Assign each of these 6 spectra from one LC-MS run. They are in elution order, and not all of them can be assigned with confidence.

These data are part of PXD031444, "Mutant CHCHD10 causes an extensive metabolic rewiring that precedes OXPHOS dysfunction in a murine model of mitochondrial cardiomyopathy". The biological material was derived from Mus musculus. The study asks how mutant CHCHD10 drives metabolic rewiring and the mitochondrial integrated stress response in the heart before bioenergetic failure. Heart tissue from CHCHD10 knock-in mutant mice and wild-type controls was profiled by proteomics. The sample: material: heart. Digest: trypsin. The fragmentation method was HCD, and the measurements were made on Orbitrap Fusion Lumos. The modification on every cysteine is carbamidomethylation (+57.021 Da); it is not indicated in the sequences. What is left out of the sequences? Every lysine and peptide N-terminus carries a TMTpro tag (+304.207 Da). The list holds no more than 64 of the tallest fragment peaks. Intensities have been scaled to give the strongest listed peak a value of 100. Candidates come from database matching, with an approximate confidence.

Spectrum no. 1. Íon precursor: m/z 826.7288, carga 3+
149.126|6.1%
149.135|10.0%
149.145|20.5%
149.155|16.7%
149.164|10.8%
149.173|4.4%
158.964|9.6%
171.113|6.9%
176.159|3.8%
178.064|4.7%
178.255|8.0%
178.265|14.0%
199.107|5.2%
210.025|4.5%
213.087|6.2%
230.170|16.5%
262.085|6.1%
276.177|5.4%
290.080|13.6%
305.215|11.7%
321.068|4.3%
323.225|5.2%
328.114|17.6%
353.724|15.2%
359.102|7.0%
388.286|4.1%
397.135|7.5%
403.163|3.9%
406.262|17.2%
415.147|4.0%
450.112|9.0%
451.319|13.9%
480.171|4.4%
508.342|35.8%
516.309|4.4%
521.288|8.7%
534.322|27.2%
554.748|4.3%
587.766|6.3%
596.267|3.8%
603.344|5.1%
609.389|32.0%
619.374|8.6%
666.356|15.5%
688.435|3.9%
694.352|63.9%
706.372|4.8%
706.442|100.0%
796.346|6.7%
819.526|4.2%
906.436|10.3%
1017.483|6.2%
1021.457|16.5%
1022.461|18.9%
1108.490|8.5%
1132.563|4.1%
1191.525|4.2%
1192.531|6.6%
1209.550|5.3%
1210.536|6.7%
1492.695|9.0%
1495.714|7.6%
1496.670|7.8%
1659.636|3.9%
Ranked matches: unassigned
Several fragments fit a peptide of similar m/z: TQCPDDSTCCELPTGK [z=3] - 451.319: y1 | 508.342: y2 | 534.322: b2 | 609.389: y3 | 694.352: b3 | 706.442: y4 | 819.526: y5 | 906.436: b5 | 1021.457: b6 | 1108.490: b7

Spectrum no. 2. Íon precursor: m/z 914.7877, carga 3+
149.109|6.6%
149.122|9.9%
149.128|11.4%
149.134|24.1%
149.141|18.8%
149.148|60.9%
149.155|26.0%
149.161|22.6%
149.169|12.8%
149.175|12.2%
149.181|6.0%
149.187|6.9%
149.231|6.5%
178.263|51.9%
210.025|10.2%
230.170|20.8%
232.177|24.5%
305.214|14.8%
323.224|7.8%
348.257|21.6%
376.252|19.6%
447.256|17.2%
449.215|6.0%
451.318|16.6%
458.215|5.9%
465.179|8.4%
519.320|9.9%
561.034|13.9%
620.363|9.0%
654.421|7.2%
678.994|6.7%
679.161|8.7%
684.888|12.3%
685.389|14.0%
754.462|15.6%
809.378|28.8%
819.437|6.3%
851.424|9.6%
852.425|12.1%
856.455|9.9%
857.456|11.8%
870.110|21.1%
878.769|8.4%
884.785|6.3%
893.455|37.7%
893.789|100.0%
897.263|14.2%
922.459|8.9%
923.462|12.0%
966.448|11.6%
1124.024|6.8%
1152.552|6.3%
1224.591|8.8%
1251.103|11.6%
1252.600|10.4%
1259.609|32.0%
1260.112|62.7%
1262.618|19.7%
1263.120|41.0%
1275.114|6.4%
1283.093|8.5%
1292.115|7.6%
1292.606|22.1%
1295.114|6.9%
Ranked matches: none found

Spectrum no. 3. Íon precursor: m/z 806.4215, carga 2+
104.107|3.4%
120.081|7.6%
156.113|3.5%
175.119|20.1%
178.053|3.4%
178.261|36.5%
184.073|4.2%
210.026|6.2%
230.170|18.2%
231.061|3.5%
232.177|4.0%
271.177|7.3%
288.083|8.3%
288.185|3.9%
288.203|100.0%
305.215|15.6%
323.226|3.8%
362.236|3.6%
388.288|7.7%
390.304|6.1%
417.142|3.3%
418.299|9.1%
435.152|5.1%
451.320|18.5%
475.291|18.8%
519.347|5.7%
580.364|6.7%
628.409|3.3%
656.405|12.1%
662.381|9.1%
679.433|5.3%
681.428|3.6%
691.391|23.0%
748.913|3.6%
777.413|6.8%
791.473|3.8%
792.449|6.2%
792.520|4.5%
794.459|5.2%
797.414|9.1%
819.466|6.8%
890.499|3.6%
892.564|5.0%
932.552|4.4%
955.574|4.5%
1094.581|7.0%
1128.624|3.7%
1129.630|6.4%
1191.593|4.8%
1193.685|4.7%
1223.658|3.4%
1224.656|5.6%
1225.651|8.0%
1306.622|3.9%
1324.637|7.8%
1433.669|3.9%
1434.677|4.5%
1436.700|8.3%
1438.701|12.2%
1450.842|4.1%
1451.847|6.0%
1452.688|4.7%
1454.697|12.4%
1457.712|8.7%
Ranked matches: no peptide assigned
Several fragments fit a peptide of similar m/z: ITHYIVEK [z=2] - 451.320: y1 | 519.347: b2 | 580.364: y2 | 656.405: b3 | 679.433: y3 | 792.520: y4 | 819.466: b4 | 932.552: b5 | 955.574: y5 | 1193.685: y7

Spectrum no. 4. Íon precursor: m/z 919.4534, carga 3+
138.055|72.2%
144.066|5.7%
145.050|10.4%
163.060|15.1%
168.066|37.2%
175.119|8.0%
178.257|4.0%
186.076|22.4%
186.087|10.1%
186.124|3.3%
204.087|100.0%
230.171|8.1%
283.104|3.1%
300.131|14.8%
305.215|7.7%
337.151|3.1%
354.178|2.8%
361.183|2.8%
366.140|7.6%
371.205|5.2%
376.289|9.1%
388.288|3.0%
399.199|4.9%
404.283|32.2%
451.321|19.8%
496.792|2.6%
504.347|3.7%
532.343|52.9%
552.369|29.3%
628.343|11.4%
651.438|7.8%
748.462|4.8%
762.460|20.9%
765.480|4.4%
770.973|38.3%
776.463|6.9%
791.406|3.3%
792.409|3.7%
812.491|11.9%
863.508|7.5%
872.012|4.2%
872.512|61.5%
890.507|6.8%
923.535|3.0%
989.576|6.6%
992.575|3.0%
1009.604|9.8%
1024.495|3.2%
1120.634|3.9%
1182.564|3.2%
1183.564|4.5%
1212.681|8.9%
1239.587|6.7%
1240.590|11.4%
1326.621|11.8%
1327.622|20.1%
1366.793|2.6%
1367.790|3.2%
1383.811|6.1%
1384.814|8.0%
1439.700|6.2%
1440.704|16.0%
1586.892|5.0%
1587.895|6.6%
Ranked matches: no confident match

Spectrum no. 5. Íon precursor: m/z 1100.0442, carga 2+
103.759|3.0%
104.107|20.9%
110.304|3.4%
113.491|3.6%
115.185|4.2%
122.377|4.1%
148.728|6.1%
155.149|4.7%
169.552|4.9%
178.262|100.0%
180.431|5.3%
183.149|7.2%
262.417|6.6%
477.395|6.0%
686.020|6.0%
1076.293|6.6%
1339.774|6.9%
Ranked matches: unidentified

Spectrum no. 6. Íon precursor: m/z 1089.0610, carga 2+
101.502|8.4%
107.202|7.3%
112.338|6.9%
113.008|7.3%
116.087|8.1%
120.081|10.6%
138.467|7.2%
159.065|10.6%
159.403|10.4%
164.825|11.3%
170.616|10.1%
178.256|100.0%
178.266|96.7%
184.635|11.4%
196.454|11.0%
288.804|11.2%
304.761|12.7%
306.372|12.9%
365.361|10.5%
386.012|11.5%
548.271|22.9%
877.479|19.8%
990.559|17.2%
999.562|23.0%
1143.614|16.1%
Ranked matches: no peptide assigned